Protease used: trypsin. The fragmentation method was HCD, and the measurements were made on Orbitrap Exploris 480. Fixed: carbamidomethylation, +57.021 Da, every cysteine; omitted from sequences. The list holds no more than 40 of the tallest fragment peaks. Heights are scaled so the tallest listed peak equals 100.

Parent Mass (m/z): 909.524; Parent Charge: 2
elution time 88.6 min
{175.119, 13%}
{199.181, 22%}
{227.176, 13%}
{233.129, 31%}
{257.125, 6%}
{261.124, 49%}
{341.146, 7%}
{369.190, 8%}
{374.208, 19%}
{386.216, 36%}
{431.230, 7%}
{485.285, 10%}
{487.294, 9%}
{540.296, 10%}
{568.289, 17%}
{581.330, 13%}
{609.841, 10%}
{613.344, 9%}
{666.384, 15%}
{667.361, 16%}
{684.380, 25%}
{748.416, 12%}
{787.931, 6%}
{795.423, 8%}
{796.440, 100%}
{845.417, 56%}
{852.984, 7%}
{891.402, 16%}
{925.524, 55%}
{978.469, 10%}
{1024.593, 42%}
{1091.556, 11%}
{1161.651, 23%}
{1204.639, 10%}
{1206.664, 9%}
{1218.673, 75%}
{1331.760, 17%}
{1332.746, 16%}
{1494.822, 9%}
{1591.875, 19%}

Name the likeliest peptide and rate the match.
LLPYIGHVQIAQVPNR
Estimated confidence: 0.99

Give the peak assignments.
y1 at 175.119 | a2 at 199.181 | b2 at 227.176 | internal-PY-CO at 233.129 | internal-PY at 261.124 | y3-NH3 at 369.190 | internal-LPY at 374.208 | y3 at 386.216 | internal-PYIG at 431.230 | y4 at 485.285 | b4 at 487.294 | internal-PYIGH at 568.289 | y10(2+) at 581.330 | y11(2+) at 609.841 | y5 at 613.344 | y12(2+) at 666.384 | internal-PYIGHV at 667.361 | y6 at 684.380 | y14-NH3(2+) at 787.931 | y14(2+) at 796.440 | y15(2+) at 852.984 | y8 at 925.524 | y9 at 1024.593 | y10 at 1161.651 | y11 at 1218.673 | y12 at 1331.760 | y13 at 1494.822 | y14 at 1591.875

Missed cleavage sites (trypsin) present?
No.